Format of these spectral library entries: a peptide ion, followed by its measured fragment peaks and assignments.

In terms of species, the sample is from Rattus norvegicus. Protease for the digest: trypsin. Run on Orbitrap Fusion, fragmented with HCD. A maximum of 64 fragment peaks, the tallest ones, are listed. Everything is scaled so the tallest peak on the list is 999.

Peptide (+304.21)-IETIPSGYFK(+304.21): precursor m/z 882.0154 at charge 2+
120.081 | 25 <immonium F>
173.149 | 36
173.501 | 120
175.119 | 26
179.169 | 24
185.092 | 24 <internal-PS>
199.107 | 100
224.103 | 26 <internal-PSG-18>
230.170 | 300
232.177 | 53
233.180 | 127
242.113 | 30 <internal-PSG>
248.194 | 30
296.160 | 178
304.230 | 27
305.214 | 340 <tag ion>
377.181 | 50
388.288 | 51
390.303 | 298 <a1>
405.177 | 52 <internal-PSGY>
418.298 | 487 <b1>
420.241 | 26
437.763 | 32
444.269 | 25
451.319 | 401 <y1>
519.345 | 47 <a2>
524.250 | 27
546.338 | 29
547.340 | 457 <b2>
548.372 | 34
552.245 | 39 <internal-PSGYF>
598.388 | 279 <y2>
604.362 | 133
620.393 | 97 <a3>
630.377 | 263 <b3-18>
647.384 | 26
648.388 | 921 <b3>
662.367 | 56
689.450 | 38
698.350 | 47
717.446 | 50
733.477 | 199 <a4>
743.461 | 218 <b4-18>
761.471 | 421 <b4>
773.394 | 54
775.451 | 100
818.472 | 155 <y4>
841.420 | 32
842.420 | 75
847.438 | 87
848.438 | 112
874.518 | 74
905.503 | 112 <y5>
945.557 | 34 <b6>
984.547 | 42 <y6-18>
987.602 | 25
1002.556 | 999 <y6>
1115.640 | 53 <y7>
1165.638 | 35 <b8>
1216.685 | 52 <y8>
1345.729 | 55 <y9>
1602.883 | 70
1605.893 | 27
1607.903 | 90
Match probability: 0.99

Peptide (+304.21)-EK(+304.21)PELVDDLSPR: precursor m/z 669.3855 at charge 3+
120.081 | 113
136.076 | 59
140.082 | 55
156.077 | 52
158.092 | 57 <y1-17>
173.499 | 109
175.119 | 170 <y1>
181.097 | 80
217.134 | 101
230.170 | 292
232.177 | 59
233.180 | 146
255.145 | 358 <y2-17>
270.108 | 52
272.172 | 241 <y2>
305.214 | 226 <tag ion>
323.225 | 187
342.177 | 52 <y3-17>
348.220 | 74
359.204 | 82 <y3>
367.161 | 106
388.288 | 115
406.262 | 69 <a1>
419.257 | 78
419.786 | 69
433.783 | 133 <b2^2+>
434.257 | 200 <b1>
451.320 | 222
472.288 | 999 <y4>
487.274 | 60
487.775 | 567
520.305 | 96
531.826 | 84
536.809 | 72
537.310 | 523
538.352 | 221
546.831 | 149 <b4^2+>
548.300 | 463
585.836 | 100
587.314 | 479 <y5>
603.373 | 73 <b5^2+>
629.332 | 60
645.352 | 69
652.907 | 65 <b6^2+>
675.018 | 93
702.341 | 59 <y6>
710.921 | 67
711.440 | 56
722.415 | 91
767.934 | 138 <b8^2+>
768.435 | 198 <b8^2+ 13C>
787.451 | 75
889.492 | 62
914.495 | 99 <y8>
923.005 | 80
923.506 | 230
925.513 | 283
926.515 | 443
1140.589 | 195 <y10>
1684.867 | 61
1686.870 | 102
1691.889 | 54
1693.892 | 67
1695.897 | 87
Match probability: 0.99